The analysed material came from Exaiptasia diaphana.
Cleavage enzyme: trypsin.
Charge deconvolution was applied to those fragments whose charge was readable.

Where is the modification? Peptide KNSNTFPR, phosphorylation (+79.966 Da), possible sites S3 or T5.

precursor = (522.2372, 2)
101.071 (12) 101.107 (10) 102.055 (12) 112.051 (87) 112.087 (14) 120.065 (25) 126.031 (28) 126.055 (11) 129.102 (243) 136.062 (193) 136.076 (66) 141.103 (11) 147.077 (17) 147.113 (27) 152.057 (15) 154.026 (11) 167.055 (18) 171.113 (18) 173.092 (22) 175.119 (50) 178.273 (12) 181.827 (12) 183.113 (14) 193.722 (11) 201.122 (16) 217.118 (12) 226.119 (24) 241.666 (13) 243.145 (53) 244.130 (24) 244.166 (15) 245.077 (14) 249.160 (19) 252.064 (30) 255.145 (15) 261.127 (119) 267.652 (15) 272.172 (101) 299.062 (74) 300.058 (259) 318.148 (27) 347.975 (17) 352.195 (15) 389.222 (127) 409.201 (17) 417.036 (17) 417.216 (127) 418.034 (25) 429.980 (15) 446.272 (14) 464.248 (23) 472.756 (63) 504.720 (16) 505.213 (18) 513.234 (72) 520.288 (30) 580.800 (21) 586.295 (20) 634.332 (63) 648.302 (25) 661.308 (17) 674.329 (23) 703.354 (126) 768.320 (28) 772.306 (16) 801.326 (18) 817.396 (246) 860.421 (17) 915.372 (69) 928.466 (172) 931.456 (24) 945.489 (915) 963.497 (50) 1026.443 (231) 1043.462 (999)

The position is S3, as in KNS(ph)NTFPR. The ion evidence from y4 at 520.288 and y5 at 634.332 matches a modified S3 and not a modification on T5.

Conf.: 99%
Identified fragments: 101.107 is a1 | 112.087 is imm. R-NH3 | 175.119 is y1 | 226.119 is b2-NH3 | 243.145 is b2 | 255.145 is y2-NH3 | 272.172 is y2 | 409.201 is y7-H3PO4^2 | 513.234 is parent-H2O^2 | 520.288 is y4 | 634.332 is y5 | 674.329 is b6-H3PO4 | 703.354 is y6-H3PO4 | 772.306 is b6 | 801.326 is y6 | 817.396 is y7-H3PO4 | 915.372 is y7 | 1043.462 is parent